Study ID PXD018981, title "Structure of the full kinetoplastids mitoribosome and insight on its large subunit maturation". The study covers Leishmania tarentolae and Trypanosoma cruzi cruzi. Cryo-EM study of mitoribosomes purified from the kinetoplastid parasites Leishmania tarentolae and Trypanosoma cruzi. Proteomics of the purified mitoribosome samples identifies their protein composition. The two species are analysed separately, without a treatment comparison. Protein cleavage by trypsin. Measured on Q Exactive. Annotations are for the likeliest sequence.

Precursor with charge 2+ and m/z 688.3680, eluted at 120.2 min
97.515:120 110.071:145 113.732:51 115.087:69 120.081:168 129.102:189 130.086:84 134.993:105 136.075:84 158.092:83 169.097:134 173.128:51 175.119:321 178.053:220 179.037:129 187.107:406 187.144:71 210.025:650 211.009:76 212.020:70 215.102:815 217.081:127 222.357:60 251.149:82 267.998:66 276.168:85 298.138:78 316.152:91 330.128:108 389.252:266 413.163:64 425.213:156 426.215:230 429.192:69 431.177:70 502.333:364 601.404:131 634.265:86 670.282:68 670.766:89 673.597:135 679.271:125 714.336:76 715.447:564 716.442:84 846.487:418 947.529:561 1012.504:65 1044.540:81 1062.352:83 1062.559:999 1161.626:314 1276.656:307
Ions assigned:
y1 +R	175.119
y2 +T	276.168
y3 +L	389.252
y4 +L	502.333
y5 +V	601.404
y6 +N	715.447
y7 +M	846.487
y8 +T	947.529
y9 +D	1062.559
y10 +V	1161.626
y11 +D	1276.656
b2 +VD	215.102
b4 +VD	429.192
y1-NH3	158.092
y9-H2O	1044.540
a2	187.107
internal-DT	217.081
internal-VDT-H2O	298.138
internal-VDT	316.152
internal-DVD	330.128
internal-DVDT	431.177
Peptide call: VDVDTMNVLLTR (0.99)
Modified residues: none
Elemental formula: C58H102N16O20S
Monoisotopic mass: 1374.7177 Da
Bond coverage: 11 of 11
Neutral mass: 1374.721 Da
Order not fixed by the main ion series: none